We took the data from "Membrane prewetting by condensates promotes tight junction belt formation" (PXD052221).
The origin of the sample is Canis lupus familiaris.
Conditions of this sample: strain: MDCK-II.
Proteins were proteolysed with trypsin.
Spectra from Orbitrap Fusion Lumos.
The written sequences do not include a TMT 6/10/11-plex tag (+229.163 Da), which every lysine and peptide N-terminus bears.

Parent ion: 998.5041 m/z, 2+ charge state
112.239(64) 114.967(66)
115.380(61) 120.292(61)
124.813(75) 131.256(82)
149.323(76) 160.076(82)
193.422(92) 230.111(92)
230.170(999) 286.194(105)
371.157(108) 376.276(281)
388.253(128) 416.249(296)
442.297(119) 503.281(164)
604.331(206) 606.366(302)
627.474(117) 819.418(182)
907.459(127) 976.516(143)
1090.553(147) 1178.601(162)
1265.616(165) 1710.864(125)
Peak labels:
376.28  y1
606.37  y3
976.52  y7
1090.55  y9
416.25  b1
503.28  b2
604.33  b3
819.42  b5
388.25  a1
371.16  internal PTGD
230.17  intact tag
Top hit: WSTQSSGGPTGDTEK (confidence 0.99)
Error: -0.7 ppm; Matched intensity: 64%; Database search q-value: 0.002; Order taken from the database: Q4-S5, P9-D12, T13-E14